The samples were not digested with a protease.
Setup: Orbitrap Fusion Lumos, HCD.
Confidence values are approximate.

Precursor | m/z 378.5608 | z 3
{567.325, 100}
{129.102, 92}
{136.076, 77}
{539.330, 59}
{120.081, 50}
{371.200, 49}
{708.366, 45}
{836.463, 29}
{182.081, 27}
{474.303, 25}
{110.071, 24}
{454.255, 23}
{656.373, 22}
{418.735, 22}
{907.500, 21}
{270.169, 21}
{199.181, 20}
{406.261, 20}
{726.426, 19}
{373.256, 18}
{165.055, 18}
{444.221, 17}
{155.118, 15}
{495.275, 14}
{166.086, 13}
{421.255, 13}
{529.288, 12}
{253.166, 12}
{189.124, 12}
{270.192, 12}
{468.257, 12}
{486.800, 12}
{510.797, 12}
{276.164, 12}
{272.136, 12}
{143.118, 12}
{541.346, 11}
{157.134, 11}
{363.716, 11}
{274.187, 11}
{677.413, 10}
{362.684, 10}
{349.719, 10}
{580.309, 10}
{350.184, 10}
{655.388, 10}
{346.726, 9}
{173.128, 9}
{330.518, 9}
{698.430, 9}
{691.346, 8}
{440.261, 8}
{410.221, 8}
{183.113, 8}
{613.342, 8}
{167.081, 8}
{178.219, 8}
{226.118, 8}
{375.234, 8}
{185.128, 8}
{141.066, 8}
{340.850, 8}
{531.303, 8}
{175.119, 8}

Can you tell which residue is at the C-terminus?
Tyrosine [Y].

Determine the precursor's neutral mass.
That works out to 1132.661 Da: (m/z − 1.00728) × 3.

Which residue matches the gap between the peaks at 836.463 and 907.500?
A difference of 71.037 is observed; it matches alanine (A), residue mass 71.037.

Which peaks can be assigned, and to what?
y1 +Y (182.081) | y4 +REL (580.309) | y5 +Q (708.366) | y6 +K (836.463) | y6^2 (418.735) | y7 +A (907.500) | y7^2 (454.255) | y8^2 +L (510.797) | y5-17 (691.346) | y6-17^2 (410.221) | a2 (199.181) | Imm-Y (136.076)

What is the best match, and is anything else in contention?
ILAKQRELY - 0.99

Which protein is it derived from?
TBC1 domain family member 13 (TBC1D13, Q9NVG8), residues 62 to 70.

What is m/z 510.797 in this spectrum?
At m/z 510.797 the ion is y8^2, which denotes the last 8 residues (LAKQRELY), charge 2+.

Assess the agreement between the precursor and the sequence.
The error is +0.1 ppm relative to the theoretical m/z of 378.5608.